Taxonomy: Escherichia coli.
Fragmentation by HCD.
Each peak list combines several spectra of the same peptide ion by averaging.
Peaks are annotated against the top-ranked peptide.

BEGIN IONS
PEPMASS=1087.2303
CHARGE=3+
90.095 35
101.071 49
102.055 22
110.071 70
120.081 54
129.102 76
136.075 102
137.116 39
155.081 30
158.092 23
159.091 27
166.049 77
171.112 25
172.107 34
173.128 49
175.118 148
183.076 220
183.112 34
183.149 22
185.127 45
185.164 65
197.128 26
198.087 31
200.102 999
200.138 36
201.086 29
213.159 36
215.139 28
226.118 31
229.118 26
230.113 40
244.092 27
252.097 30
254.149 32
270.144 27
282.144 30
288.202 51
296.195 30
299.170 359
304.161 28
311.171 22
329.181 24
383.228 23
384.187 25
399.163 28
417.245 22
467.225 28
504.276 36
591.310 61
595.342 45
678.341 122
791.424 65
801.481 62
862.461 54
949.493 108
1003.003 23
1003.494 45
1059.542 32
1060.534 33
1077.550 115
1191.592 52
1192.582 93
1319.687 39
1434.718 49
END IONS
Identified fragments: 101.071 is immonium Q | 102.055 is immonium E | 158.092 is y1-NH3 | 172.107 is a2 | 175.118 is y1 | 183.076 is b2-NH3 | 185.127 is int. AL | 185.164 is int. VI-CO | 197.128 is int. IT-H2O | 200.102 is b2 | 213.159 is int. VI | 215.139 is int. IT | 229.118 is int. IN(+0.98) | 230.113 is int. TQ | 282.144 is b3-NH3 | 299.170 is b3 | 304.161 is y2 | 417.245 is y3 | 504.276 is y4 | 591.310 is y5 | 678.341 is y6 | 791.424 is y7 | 862.461 is y8 | 949.493 is y9 | 1003.003 is y18++ | 1003.494 is y18++ isotope | 1059.542 is y19++ | 1060.534 is y10-NH3 | 1077.550 is y10 | 1191.592 is y11 | 1319.687 is y12 | 1434.718 is y13
Suggested sequence: AQVIN(+0.98)TNSLSLITQNNIN(+0.98)KNQSALSSSIER
How sure: speculative, 20%
Competing matches: AQVINTN(+0.98)SLSLITQNNIN(+0.98)KNQSALSSSIER - speculative, 20%; AQVINTNSLSLITQN(+0.98)NIN(+0.98)KNQSALSSSIER - speculative, 20%; AQVINTNSLSLITQNN(+0.98)IN(+0.98)KNQSALSSSIER - speculative, 15%; none of these - speculative, 25%
The fragments leave the site open.